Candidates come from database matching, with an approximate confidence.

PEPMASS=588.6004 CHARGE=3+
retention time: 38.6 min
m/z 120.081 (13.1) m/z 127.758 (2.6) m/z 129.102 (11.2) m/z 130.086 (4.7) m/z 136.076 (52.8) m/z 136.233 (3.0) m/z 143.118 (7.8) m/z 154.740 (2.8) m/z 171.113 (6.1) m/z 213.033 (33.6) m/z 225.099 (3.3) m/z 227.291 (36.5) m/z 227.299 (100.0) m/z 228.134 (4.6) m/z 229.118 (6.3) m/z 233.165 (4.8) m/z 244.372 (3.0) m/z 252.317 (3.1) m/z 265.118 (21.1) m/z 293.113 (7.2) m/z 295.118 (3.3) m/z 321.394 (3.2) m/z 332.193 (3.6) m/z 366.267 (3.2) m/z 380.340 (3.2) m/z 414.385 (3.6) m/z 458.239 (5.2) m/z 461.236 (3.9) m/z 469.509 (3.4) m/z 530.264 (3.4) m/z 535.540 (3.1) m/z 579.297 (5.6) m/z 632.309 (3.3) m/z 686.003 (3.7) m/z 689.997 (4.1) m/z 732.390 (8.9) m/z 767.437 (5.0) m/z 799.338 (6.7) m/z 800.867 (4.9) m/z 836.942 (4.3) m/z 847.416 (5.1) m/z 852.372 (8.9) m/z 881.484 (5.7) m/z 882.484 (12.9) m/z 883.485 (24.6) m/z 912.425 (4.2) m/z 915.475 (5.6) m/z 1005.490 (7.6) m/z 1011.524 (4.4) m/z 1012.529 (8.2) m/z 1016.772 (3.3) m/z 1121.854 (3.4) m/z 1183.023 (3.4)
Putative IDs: {"YGGRDYSLDEFEANK": "90%"}
PTMs: none
Share of listed intensity explained: 22%
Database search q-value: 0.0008
Organism: Homo sapiens
Measured neutral mass: 1762.779 Da
Stretches of unproven order: G2-S7, D9-F11, A13-K15
Matched peaks: 332.19 -> y3; 461.24 -> y4; 852.37 -> y7; 800.87 -> y14^2; 799.34 -> b7; 912.43 -> b8; 129.10 -> y1-H2O; 130.09 -> y1-NH3; 120.08 -> immonium F; 136.08 -> immonium Y

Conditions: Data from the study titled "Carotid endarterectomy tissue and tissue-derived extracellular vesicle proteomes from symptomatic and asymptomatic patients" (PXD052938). Organism(s): Homo sapiens. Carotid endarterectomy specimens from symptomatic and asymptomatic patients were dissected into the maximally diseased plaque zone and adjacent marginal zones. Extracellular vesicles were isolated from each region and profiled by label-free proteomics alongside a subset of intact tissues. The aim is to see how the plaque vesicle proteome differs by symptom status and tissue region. The proteins were cleaved with trypsin. Recorded with HCD fragmentation (instrument: Orbitrap Exploris 480).